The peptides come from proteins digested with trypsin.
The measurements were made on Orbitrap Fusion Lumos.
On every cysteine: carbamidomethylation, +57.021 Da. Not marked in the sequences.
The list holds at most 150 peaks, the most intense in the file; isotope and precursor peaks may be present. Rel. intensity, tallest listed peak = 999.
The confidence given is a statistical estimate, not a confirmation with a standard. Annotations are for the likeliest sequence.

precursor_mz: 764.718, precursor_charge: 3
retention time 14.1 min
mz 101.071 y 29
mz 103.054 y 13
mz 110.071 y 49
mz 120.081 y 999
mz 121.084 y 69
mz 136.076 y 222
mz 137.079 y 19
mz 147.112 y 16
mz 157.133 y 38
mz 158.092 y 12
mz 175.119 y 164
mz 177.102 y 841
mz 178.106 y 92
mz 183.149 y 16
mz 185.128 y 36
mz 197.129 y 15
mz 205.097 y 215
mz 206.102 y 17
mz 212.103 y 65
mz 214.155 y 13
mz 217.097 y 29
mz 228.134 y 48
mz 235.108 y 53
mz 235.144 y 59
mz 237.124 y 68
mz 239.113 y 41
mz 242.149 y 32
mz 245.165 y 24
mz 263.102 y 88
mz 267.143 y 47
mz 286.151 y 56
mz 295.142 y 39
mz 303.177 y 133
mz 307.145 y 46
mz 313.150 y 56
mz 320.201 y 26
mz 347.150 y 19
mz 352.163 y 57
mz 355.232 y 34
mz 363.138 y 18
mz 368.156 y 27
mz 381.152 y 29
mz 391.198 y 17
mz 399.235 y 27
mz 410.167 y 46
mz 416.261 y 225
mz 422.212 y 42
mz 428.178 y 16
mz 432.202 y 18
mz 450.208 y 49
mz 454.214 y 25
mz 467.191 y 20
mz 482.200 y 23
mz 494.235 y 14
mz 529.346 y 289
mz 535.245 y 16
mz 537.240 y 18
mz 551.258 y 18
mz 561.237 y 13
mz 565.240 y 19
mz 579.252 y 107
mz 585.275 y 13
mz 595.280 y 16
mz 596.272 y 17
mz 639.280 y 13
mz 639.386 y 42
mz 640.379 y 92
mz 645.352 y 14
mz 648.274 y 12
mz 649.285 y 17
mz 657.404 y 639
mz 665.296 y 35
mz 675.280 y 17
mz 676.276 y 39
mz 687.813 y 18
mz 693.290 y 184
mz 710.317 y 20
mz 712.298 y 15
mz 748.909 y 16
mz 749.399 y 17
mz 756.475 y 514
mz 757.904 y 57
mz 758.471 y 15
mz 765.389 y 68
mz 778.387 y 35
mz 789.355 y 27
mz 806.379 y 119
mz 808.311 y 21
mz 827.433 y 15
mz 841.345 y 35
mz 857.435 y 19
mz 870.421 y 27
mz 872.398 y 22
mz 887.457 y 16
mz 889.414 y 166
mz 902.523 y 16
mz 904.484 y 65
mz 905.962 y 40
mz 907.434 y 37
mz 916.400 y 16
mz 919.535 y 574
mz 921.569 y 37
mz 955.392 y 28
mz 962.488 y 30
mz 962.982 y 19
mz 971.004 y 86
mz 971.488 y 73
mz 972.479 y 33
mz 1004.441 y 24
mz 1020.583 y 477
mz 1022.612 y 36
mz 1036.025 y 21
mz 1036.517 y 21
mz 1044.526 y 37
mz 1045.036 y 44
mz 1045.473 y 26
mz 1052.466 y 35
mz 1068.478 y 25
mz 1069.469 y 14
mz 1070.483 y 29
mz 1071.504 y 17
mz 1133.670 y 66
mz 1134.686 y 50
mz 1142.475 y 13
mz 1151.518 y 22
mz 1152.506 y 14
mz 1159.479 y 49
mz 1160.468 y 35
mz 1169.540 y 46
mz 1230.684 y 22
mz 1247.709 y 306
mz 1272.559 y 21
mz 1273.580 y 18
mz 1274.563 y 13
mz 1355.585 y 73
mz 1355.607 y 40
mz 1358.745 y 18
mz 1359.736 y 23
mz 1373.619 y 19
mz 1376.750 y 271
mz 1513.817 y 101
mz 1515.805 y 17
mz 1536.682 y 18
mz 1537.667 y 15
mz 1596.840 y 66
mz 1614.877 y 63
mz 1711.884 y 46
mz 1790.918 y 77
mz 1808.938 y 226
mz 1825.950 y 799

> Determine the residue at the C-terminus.
Arginine (R)

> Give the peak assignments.
120.081	imm. F
177.102	a2
1825.950	y15
657.404	y5
919.535	y7
756.475	y6
1020.583	y8
1247.709	y10
529.346	y4
1376.750	y11
1808.938	y15-NH3
416.261	y3
136.076	imm. Y
205.097	b2
693.290	internal PNTHEN
175.119	y1
303.177	y2
579.252	internal PNTHE
1513.817	y12
640.379	y5-NH3
178.106	a2 isotope
263.102	internal FD
971.004	y16^2
121.084	imm. F isotope
1133.670	y9
1596.840	y13-H2O
212.103	internal PN
904.484	y15-H2O^2
352.163	b3
313.150	internal PNT
286.151	y2-NH3
235.108	internal FD-CO
450.208	internal PNTH
110.071	imm. H
1159.479	b10
228.134	internal NL
410.167	internal FFD
1711.884	y14-NH3
1045.036	y17^2 isotope
239.113	internal TH
1355.607	b12-H2O
295.142	internal FF
1044.526	y17^2
355.232	internal QLL
242.149	internal QL
962.488	y16-NH3^2
381.152	internal HEN
101.071	imm. Q
399.235	y3-NH3
368.156	internal THE
482.200	internal NTHE
1359.736	y11-NH3
1230.684	y10-NH3
1272.559	b11
1036.025	y17-NH3^2
467.191	b4
962.982	y16-NH3^2 isotope
1373.619	b12
137.079	imm. Y isotope
1358.745	y11-H2O
363.138	internal HEN-H2O
1536.682	b13
391.198	internal YVQ
206.102	b2 isotope
916.400	b8
428.178	internal DPNT
494.235	internal HENL
214.155	internal QL-CO
158.092	y1-NH3

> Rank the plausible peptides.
{"GFFDPNTHENLTYVQLLQR": "confident"}

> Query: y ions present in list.
y1, y2, y3, y4, y5, y6, y7, y8, y9, y10, y11, y12, y15, y16 and y17.

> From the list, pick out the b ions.
b2, b3, b4, b8, b10, b11, b12 and b13.

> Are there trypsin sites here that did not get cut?
No site was missed.